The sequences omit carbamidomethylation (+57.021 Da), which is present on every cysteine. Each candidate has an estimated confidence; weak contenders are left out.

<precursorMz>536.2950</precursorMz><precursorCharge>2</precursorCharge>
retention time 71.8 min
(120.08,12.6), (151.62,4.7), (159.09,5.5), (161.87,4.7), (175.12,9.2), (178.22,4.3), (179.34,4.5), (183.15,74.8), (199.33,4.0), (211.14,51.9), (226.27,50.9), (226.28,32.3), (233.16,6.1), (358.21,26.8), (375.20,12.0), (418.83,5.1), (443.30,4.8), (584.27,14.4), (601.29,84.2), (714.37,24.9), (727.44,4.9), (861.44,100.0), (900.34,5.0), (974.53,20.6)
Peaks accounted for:
175.12,y1 +R
375.20,y3 +AE
601.29,y5 +PE
714.37,y6 +L
861.44,y7 +F
974.53,y8 +L
211.14,b2 +PL
358.21,b3 +F
584.27,y5-NH3
183.15,a2
120.08,Imm-F
First choice: PLFLPEAER 0.99
PTMs: none
Calculated mass: 1070.5760 Da
Mass error: -0.6 ppm
Intensity explained: 76%
Protein match: ATP-dependent Clp protease proteolytic subunit (CHLRE_14g619100v5, A0A2K3CXW8)
Protein positions: 178-186
Neutral mass: 1070.575 Da
Order taken from the database: P5-E6, A7-E8

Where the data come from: The study covers Synechocystis sp. PCC 6803 and Chlamydomonas reinhardtii. Recorded for this sample: extract: co-immunoprecipitation eluate, in-gel trypsin digest. The sample was digested using trypsin. How were the ions fragmented? By HCD.